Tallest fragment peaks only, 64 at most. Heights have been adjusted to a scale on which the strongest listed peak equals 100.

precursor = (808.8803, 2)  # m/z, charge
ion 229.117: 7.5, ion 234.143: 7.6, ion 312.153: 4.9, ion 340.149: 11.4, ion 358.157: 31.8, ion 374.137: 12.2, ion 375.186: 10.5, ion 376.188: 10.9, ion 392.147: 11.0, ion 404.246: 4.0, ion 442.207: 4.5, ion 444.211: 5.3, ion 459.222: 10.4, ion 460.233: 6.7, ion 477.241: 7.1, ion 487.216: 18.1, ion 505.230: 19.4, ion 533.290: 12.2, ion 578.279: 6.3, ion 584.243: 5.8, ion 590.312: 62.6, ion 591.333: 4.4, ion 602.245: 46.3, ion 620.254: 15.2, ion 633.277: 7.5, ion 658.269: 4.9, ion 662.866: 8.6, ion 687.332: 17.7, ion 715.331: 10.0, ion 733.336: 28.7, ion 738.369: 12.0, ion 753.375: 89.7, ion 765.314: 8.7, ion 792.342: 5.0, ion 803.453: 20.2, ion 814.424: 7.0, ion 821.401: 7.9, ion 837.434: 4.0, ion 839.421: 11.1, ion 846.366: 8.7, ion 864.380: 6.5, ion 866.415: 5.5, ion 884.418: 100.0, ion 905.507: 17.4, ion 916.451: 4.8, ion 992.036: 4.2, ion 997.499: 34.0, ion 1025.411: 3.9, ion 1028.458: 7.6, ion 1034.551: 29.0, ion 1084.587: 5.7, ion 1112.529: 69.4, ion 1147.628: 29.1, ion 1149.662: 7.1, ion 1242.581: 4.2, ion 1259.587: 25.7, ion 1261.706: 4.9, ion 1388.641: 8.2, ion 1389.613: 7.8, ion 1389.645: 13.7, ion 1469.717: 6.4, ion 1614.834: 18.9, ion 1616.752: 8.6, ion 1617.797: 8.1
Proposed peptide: EVEFDIMYGEGISK, probability 99%
Mods: none | Chemical formula: C72H109N15O25S | Calculated mass: 1615.7440 Da | Intensity explained: 67% | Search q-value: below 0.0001 | Protein match: Protein RecA (recA, B8H3I7) | Protein positions: 268-281 | Order taken from the database: E1-V2, G11-I12, S13-K14
Peak assignments: 234.143 (y(2) +SK); 404.246 (y(4) +GI); 533.290 (y(5) +E); 590.312 (y(6) +G); 753.375 (y(7) +Y); 884.418 (y(8) +M); 997.499 (y(9) +I); 1112.529 (y(10) +D); 1259.587 (y(11) +F); 1388.641 (y(12) +E); 229.117 (b(2) +EV); 358.157 (b(3) +E); 505.230 (b(4) +F); 620.254 (b(5) +D); 733.336 (b(6) +I); 864.380 (b(7) +M); 866.415 (y(8)-H2O); 1242.581 (y(11)-NH3); 1469.717 (y(13)-H2O); 340.149 (b(3)-H2O); 487.216 (b(4)-H2O); 602.245 (b(5)-H2O); 715.331 (b(6)-H2O); 846.366 (b(7)-H2O); 1616.752 (precursor); 376.188 (internal-VEF); 392.147 (internal-EFD); 1389.645 (y(12) M+1)

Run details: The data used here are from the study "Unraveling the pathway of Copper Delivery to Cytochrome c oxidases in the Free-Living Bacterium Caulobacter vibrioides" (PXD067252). Biological source: Caulobacter vibrioides NA1000. The proteins underwent trypsin digestion. MS instrument: timsTOF Pro.